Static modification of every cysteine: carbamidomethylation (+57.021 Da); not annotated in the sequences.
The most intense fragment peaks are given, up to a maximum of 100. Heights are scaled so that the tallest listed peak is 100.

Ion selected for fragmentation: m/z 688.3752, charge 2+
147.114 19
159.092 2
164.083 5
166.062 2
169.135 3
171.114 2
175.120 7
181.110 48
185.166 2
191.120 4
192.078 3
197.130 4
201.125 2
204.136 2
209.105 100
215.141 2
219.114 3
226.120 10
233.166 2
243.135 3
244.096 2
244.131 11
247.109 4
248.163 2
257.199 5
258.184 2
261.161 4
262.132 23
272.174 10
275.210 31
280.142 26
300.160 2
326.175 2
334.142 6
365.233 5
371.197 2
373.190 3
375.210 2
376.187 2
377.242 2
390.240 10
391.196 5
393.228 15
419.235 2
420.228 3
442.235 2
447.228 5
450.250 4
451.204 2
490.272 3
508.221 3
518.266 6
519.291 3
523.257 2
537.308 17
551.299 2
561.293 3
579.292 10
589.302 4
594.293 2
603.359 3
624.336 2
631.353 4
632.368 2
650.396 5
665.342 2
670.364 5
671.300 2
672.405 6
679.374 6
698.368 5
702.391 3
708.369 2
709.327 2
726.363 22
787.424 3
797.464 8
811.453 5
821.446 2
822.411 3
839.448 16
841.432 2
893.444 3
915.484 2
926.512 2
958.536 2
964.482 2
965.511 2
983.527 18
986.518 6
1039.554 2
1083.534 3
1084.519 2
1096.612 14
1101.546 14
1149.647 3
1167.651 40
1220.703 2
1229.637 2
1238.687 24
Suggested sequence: HAALGEFIFDKK (very strong, 99%)
Modifications: none
Molecular formula: C65H98N16O17
Monoisotopic mass: 1374.7296 Da
Precursor error: +4.5 ppm
Bonds covered: 11 of 11
Residues whose order the peaks leave open: none
Labelled peaks: 147.114 (y1), 171.114 (internal-LG), 181.110 (a2), 209.105 (b2), 233.166 (internal-FI-CO), 244.131 (internal-DK), 257.199 (y2-H2O), 258.184 (y2-NH3), 261.161 (internal-FI), 262.132 (b3-H2O), 275.210 (y2), 280.142 (b3), 300.160 (internal-LGE), 334.142 (internal-GEF), 365.233 (a4), 371.197 (internal-ALGE), 376.187 (internal-IFD), 390.240 (y3), 393.228 (b4), 420.228 (b8 2+), 447.228 (internal-LGEF), 450.250 (b5), 519.291 (y4-H2O), 523.257 (internal-FIFD), 537.308 (y4), 551.299 (a6), 579.292 (b6), 650.396 (y5), 679.374 (precursor-H2O 2+), 698.368 (a7), 726.363 (b7), 797.464 (y6), 811.453 (a8), 839.448 (b8), 926.512 (y7), 965.511 (y8-H2O), 983.527 (y8), 986.518 (b9), 1083.534 (b10-H2O), 1096.612 (y9), 1101.546 (b10), 1149.647 (y10-H2O), 1167.651 (y10), 1229.637 (b11), 1238.687 (y11)

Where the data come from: Source species: Bombyx mori. Sample details: material: whole animal; time: egg, freshly laid (white); stage: egg. The digest was prepared with trypsin. Precursors were fragmented using HCD; instrument: Orbitrap Exploris 480.